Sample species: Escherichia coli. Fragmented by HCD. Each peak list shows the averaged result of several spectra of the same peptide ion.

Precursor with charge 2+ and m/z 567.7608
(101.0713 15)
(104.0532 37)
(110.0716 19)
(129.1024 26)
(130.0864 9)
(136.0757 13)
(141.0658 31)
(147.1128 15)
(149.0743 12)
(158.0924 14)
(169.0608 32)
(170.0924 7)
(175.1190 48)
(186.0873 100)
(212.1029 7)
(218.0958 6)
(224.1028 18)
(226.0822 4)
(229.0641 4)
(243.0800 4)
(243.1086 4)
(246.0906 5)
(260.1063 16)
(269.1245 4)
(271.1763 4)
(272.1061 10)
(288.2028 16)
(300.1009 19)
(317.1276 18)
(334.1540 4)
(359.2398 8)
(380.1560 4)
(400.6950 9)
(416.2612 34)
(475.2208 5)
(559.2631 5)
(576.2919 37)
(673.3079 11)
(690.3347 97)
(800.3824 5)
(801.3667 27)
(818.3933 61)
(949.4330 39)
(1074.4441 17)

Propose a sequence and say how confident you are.
ANMQNC[Carbamidomethyl]GALR (almost certain, 99%)

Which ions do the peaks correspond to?
101.0713 -> imm. Q | 104.0532 -> imm. M | 158.0924 -> a2+ | 169.0608 -> b2-NH3+ | 175.1190 -> y1+ | 186.0873 -> b2+ | 218.0958 -> internal-NM-CO | 243.1086 -> internal-QN | 246.0906 -> internal-NM | 260.1063 -> internal-MQ | 271.1763 -> y2-NH3+ | 288.2028 -> y2+ | 300.1009 -> b3-NH3+ | 317.1276 -> b3+ | 359.2398 -> y3+ | 416.2612 -> y4+ | 475.2208 -> y8++ | 576.2919 -> y5+ | 673.3079 -> y6-NH3+ | 690.3347 -> y6+ | 801.3667 -> y7-NH3+ | 818.3933 -> y7+ | 949.4330 -> y8+

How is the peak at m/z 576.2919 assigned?
The signal at m/z 576.2919 is annotated y5+: the last 5 residues (CGALR), charge 1+.